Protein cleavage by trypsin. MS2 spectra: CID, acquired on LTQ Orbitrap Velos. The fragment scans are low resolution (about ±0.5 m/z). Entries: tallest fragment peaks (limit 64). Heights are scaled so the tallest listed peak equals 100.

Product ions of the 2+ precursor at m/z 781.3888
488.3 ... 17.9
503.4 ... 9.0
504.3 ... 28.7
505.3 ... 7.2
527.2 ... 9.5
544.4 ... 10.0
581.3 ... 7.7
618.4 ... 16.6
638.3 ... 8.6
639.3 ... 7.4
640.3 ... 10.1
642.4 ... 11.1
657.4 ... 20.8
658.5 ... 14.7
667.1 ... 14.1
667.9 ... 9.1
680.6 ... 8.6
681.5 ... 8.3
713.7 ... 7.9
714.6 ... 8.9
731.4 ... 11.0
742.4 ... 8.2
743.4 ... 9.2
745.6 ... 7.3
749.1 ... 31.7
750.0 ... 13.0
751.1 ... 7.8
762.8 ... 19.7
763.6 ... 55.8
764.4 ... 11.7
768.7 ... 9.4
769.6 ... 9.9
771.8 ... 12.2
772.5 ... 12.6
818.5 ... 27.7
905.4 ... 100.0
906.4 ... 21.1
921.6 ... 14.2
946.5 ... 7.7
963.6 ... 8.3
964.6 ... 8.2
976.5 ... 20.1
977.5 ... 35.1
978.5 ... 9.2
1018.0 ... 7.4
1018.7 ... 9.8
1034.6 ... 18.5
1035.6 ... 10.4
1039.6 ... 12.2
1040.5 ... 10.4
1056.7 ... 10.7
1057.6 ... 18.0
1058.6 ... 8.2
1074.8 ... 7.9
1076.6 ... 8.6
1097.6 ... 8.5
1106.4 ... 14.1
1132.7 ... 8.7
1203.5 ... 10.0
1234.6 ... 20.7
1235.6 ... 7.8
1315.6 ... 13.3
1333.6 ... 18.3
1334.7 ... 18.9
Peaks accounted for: {"503.4": "y4", "618.4": "y5", "731.4": "y6", "818.5": "y7", "905.4": "y8", "1018.7": "y9", "1132.7": "y10", "1334.7": "y12", "544.4": "b5", "657.4": "b6", "527.2": "b5-NH3", "640.3": "b6-NH3", "772.5": "parent-H2O^2", "906.4": "y8 isotope"}
Assignment: INDSNISSLDDLQK
Conf.: near certain
Modified residues: none
Chemical formula: C64H108N18O27
Calculated mass: 1560.7631 Da
Error: -0.1 ppm
Bonds covered: 8 of 13
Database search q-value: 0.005
Measured neutral mass: 1560.763 Da
Residues the ladder does not order: I1-N2, D3-S4, D11-K14